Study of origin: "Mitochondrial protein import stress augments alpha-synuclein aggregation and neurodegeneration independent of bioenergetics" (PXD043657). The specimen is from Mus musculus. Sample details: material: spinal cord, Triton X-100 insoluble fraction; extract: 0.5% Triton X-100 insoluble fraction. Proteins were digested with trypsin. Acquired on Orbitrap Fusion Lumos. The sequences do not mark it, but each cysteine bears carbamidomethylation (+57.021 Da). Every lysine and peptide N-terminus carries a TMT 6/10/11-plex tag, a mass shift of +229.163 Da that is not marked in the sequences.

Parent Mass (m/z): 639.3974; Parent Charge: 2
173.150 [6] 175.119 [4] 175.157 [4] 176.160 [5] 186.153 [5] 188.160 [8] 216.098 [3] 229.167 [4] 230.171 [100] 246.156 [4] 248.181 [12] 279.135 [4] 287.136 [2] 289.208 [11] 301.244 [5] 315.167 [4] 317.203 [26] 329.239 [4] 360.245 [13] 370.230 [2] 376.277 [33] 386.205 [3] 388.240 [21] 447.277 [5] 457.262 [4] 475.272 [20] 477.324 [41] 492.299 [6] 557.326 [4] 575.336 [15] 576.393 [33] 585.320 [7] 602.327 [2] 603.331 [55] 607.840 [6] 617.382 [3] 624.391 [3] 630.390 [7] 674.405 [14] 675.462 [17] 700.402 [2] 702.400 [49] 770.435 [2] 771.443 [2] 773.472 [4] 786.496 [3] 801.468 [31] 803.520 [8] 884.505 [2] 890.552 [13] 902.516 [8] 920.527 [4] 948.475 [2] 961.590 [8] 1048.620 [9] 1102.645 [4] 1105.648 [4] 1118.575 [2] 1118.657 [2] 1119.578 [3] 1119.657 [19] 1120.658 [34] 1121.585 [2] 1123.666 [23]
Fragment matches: 376.277 y(1) +K, 477.324 y(2) +T, 576.393 y(3) +V, 675.462 y(4) +V, 803.520 y(5) +Q, 890.552 y(6) +S, 961.590 y(7) +A, 317.203 b(1) +S, 388.240 b(2) +A, 475.272 b(3) +S, 603.331 b(4) +Q, 702.400 b(5) +V, 801.468 b(6) +V, 902.516 b(7) +T, 786.496 y(5)-NH3, 370.230 b(2)-H2O, 457.262 b(3)-H2O, 585.320 b(4)-H2O, 884.505 b(7)-H2O, 289.208 a(1), 360.245 a(2), 447.277 a(3), 575.336 a(4), 674.405 a(5), 773.472 a(6), 630.390 parent-H2O++, 216.098 internal-SQ, 287.136 internal-ASQ, 315.167 internal-SQV, 386.205 internal-ASQV, 230.171 cleaved tag
Candidates, best first:
1. SASQVVTK | 0.99
Mods: only the fixed ones
Chemical formula: C50[13C]8H102N12[15N]2O17
Mass error: +3.6 ppm
Explained intensity: 74%
Bond coverage: 7 of 7
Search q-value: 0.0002
Source protein: Erythrocyte membrane protein band 4.1 like 3 (Epb41l3, A0A5F8MPE1)
Taxon: Mus musculus
Cleavage: one end was not made by the enzyme
Residues the ladder does not order: none